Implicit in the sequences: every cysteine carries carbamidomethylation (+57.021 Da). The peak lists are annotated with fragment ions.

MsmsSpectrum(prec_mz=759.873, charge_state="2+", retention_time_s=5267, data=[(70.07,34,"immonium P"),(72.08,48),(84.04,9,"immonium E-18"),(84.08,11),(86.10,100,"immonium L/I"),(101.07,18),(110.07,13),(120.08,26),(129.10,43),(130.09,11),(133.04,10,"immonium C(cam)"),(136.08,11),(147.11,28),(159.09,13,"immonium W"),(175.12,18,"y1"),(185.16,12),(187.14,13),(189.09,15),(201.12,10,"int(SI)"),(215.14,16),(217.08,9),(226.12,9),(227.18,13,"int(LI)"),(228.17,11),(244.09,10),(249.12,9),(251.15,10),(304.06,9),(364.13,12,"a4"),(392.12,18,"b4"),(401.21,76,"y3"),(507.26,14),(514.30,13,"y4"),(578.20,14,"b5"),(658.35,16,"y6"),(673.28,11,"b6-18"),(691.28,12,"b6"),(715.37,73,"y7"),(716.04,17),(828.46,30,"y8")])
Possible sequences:
- SSGCWLIGGSIPER (prob. 99%)
Modified residues: only the fixed ones
Chemical formula: C65H103N19O21S
Matched intensity: 57%
Bond coverage: 8 of 13
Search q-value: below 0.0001
Protein's organism: Cryptococcus neoformans
Residues the ladder does not order: S1-C4, G9-S10, P12-E13

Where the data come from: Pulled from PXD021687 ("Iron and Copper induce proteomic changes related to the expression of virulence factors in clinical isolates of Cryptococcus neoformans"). In terms of species, the sample is from Cryptococcus neoformans VNI. Cells were broken by bead beating in lysis buffer and the cytoplasmic extract was cleaned on a concentrator gel. Proteins were reduced, alkylated and digested in-gel with trypsin. Label-free nanoLC-MS/MS was run on an EASY-nLC1000 with a Q Exactive HF. The sample: strain: clinical isolate 2807 (VNI); material: cytoplasmic protein extract of yeast cells; medium: minimal medium. Protease for the digest: trypsin. MS/MS acquired on Q Exactive HF.